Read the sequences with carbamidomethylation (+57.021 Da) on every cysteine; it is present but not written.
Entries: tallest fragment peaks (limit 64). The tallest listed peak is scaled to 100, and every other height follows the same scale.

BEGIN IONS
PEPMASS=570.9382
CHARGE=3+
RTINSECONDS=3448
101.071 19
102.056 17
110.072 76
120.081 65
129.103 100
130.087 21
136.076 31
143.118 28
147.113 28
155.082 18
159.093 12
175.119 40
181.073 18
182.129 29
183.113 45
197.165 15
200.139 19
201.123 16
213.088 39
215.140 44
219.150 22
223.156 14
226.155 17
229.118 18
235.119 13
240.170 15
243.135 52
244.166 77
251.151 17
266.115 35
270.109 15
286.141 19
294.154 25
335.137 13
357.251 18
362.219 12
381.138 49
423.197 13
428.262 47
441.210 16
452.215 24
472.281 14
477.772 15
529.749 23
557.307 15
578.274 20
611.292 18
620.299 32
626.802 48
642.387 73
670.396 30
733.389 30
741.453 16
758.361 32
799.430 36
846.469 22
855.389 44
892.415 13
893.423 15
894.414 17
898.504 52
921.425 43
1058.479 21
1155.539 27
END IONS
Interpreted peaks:
- 175.119: y1
- 611.292: y4
- 758.361: y5
- 921.425: y6
- 1058.479: y7
- 529.749: y7²⁺
- 1155.539: y8
- 578.274: y8²⁺
- 626.802: y9²⁺
- 452.215: y6-H2O²⁺
- 441.210: b5-H2O
- 101.071: a1
- 200.139: a2
- 110.072: Imm-H
- 120.081: Imm-F
- 136.076: Imm-Y
- 159.093: Imm-W
Proposed peptides:
1. QVSGSPPHYFYWSR [99%]
Chemical formula: C81H107N21O21
Share of listed intensity explained: 29%
Bonds covered: 7 of 13
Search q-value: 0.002
Protein match: Basement membrane-specific heparan sulfate proteoglycan core protein (HSPG2, P98160)
Position in protein: 1699-1712
Protein's organism: Homo sapiens
Cleavage: one end was not made by the enzyme
Residues the ladder does not order: Q1-S5, Y11-S13

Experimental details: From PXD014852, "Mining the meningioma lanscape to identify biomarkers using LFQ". The sample material stems from Homo sapiens. Sample conditions: material: brain tumor tissue; clinical group: meningioma. Proteolysis: trypsin. Acquisition: HCD on Q Exactive.